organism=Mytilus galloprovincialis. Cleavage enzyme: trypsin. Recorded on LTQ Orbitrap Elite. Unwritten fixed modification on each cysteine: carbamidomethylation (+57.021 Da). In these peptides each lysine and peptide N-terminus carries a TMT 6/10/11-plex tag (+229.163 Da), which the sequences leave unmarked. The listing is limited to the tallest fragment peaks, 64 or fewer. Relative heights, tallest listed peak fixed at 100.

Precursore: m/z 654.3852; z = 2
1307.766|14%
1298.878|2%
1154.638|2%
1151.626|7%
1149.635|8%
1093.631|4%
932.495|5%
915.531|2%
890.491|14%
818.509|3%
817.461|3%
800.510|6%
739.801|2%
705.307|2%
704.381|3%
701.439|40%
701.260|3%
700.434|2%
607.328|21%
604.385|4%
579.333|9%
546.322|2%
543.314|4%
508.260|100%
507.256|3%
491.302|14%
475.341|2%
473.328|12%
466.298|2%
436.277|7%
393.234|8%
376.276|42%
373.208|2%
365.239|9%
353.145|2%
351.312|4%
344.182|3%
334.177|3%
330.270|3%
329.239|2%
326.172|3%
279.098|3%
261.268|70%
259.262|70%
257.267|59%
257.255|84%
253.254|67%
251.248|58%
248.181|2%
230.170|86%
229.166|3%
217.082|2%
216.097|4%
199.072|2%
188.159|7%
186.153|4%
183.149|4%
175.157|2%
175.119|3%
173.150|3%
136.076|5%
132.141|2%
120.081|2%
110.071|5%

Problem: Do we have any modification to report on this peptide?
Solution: The answer is no.

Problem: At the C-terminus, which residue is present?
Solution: Lysine, symbol K.

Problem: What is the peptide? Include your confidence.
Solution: {"YDVPIDK": "near certain"}

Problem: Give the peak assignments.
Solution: {"136.08": "Y immonium", "230.17": "whole tag", "326.17": "internal-PID", "365.24": "a1", "376.28": "y1", "393.23": "b1", "491.30": "y2", "508.26": "b2", "579.33": "a3", "604.39": "y3", "607.33": "b3", "701.44": "y4", "704.38": "b4", "800.51": "y5", "817.46": "b5", "915.53": "y6", "932.50": "b6", "1307.77": "precursor"}

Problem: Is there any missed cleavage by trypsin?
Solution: Zero missed sites.

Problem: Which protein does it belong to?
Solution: Solute carrier family 44 (Choline transporter-like protein), member 1 (MGAL_10B025037, A0A8B6HK85), residues 141 to 147.

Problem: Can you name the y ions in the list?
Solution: y1, y2, y3, y4, y5 and y6.